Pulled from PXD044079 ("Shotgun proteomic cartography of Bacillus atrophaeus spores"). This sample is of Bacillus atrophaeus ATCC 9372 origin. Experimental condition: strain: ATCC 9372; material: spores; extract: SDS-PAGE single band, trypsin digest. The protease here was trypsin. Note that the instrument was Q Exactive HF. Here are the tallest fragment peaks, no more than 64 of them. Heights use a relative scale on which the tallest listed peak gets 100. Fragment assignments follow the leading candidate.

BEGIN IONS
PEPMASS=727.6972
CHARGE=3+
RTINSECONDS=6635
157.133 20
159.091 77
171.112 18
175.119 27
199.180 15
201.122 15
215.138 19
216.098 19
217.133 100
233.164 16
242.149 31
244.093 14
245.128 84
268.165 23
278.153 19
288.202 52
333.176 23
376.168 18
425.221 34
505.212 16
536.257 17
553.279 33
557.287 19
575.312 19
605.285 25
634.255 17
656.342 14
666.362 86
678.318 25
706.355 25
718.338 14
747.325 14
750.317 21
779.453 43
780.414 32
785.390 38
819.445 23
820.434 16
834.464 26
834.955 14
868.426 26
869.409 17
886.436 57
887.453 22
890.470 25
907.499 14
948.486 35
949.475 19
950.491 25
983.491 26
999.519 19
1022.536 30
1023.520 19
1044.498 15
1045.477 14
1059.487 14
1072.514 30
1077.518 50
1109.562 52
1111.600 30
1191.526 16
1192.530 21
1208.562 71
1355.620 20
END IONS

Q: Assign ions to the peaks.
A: 278.153 [y2 +MK] | 425.221 [y3 +F] | 553.279 [y4 +Q] | 666.362 [y5 +L] | 779.453 [y6 +I] | 907.499 [y7 +Q] | 1022.536 [y8 +D] | 1109.562 [y9 +S] | 983.491 [y16²⁺] | 216.098 [b2 +TN] | 656.342 [b6] | 785.390 [b7 +E] | 886.436 [b8 +T] | 1072.514 [b9 +W] | 536.257 [y4-NH3] | 890.470 [y7-NH3] | 868.426 [b8-H2O] | 869.409 [b8-NH3] | 242.149 [internal QI] | 244.093 [internal DQ] | 159.091 [imm(W)]

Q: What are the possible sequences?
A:
- TNGQRVETWSDQILQFMK | 99%

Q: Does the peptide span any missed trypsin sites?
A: 1, after R5.

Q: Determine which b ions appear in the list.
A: b2, b6, b7, b8 and b9.

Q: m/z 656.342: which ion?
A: You are looking at b6 at m/z 656.342, which corresponds to the first 6 residues (TNGQRV), charge 1+.

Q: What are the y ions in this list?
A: y2, y3, y4, y5, y6, y7, y8, y9 and y16.